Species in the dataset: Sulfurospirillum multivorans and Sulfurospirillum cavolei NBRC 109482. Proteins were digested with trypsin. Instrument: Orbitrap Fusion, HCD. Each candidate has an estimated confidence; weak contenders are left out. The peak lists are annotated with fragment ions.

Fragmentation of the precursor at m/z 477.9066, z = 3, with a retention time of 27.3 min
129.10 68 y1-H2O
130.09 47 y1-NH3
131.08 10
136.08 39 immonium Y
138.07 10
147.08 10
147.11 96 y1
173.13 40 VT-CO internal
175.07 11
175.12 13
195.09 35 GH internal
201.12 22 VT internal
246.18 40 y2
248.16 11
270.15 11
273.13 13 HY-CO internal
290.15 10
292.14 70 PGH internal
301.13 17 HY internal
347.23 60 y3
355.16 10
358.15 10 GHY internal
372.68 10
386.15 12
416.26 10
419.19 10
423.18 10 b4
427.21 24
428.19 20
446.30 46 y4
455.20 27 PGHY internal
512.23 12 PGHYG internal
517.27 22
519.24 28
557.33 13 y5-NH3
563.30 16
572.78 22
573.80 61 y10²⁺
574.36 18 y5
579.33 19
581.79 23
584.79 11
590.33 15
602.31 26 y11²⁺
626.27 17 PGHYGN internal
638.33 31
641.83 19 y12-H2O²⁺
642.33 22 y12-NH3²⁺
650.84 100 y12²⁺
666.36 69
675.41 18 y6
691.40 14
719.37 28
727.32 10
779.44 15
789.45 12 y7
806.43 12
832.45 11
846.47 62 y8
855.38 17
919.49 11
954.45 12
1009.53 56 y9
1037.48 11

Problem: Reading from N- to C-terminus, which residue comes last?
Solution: Lysine (K)

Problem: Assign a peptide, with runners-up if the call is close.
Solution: MPGHYGNTQVTVK (prob. 99%)
Likely interfering peptide: ASLENSLEETKGR, charge 3, m/z 478.58; its peaks: y1 175.12, y5 590.33, y6 719.37, y7 832.45, y8 919.49